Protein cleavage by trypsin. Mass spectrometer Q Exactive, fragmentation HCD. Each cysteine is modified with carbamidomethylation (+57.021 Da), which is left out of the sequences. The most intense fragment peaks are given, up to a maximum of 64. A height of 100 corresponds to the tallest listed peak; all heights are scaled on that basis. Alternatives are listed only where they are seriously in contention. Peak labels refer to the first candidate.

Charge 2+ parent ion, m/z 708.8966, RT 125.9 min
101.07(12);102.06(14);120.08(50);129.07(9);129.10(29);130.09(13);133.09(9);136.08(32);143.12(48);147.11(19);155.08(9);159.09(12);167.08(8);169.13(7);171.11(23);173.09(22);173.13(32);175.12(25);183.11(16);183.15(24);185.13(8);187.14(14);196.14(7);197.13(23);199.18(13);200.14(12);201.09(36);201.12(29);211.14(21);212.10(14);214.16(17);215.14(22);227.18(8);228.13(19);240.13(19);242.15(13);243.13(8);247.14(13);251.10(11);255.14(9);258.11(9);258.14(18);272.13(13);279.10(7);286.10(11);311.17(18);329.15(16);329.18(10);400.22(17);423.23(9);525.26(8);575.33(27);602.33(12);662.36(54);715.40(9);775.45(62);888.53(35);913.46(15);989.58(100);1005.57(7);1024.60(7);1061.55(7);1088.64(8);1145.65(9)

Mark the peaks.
{"989.58": "y9", "775.45": "y7", "662.36": "y6", "120.08": "imm. F", "201.09": "b2", "888.53": "y8", "575.33": "y5", "175.12": "y1", "173.09": "a2", "228.13": "internal AGV", "240.13": "internal GVT-H2O", "258.14": "internal GVT", "329.15": "b4", "102.06": "imm. E", "272.13": "b3", "329.18": "internal AGVT", "258.11": "internal EAG", "1088.64": "y10"}

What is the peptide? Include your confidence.
AEAGVTLISPFVGR
Estimated probability: 99%